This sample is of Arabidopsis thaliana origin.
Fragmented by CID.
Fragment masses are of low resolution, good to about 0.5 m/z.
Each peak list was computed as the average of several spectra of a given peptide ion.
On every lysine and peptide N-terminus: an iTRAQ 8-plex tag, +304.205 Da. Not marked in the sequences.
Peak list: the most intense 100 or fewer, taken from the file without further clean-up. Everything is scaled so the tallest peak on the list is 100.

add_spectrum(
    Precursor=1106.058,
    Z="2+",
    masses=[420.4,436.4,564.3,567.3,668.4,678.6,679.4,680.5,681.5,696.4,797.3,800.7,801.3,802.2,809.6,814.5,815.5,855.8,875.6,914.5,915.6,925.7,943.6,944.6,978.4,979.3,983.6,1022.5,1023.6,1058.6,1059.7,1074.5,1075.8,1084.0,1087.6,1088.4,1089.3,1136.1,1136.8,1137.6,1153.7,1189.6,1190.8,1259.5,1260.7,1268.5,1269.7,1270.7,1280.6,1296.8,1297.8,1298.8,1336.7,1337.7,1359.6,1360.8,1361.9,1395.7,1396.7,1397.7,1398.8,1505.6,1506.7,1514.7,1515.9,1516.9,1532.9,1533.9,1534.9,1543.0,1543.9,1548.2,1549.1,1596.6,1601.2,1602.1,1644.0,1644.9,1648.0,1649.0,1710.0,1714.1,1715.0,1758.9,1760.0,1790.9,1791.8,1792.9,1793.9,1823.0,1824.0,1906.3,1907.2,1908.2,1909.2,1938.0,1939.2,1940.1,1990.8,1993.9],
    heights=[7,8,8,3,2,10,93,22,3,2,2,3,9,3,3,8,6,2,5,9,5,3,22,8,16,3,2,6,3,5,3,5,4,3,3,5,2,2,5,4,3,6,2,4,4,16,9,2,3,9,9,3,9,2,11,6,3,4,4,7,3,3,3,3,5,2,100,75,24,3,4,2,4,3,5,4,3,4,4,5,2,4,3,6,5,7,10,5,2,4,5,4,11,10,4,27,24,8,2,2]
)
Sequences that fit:
  MQDPVFMDEAQLIDVR (secure)
Formula: C89[13C]7H155N24[15N]O30S2 | Monoisotopic mass: 2210.1018 Da
Fragment matches: 436.4 = b1, 564.3 = b2, 679.4 = b3, 680.5 = b3 isotope, 814.5 = y7, 875.6 = b5, 925.7 = y8-H2O, 943.6 = y8, 944.6 = y8 isotope, 1022.5 = b6, 1023.6 = b6 isotope, 1058.6 = y9, 1059.7 = y9 isotope, 1153.7 = b7, 1189.6 = y10, 1190.8 = y10 isotope, 1268.5 = b8, 1269.7 = b8 isotope, 1336.7 = y11, 1337.7 = y11 isotope, 1397.7 = b9, 1398.8 = b9 isotope, 1515.9 = y13-NH3, 1516.9 = y13-NH3 isotope, 1532.9 = y13, 1533.9 = y13 isotope, 1648.0 = y14, 1649.0 = y14 isotope, 1710.0 = b12, 1758.9 = y15-NH3, 1760.0 = y15-NH3 isotope, 1823.0 = b13, 1824.0 = b13 isotope, 1938.0 = b14, 1939.2 = b14 isotope